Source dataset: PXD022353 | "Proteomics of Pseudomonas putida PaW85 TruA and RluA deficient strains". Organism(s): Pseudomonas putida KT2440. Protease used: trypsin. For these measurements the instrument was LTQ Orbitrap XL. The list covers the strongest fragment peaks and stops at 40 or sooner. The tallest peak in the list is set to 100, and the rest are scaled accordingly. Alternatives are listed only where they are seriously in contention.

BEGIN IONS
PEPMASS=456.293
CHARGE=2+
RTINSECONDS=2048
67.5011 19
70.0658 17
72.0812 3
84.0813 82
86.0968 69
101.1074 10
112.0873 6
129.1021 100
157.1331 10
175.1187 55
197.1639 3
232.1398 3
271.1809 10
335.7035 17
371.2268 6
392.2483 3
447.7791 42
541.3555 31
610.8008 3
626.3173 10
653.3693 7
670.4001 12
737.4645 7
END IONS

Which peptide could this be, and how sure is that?
KIEPLRR - probable

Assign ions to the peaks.
175.1187  y1 +R
541.3555  y4 +PLR
271.1809  y4 2+
670.4001  y5 +E
335.7035  y5 2+
392.2483  y6 2+ +I
371.2268  b3 +KIE
737.4645  b6 +PLR
653.3693  y5-NH3
101.1074  a1
447.7791  prec-NH3 2+
70.0658  imm P
84.0813  imm K-NH3
86.0968  imm L/I
112.0873  imm R-NH3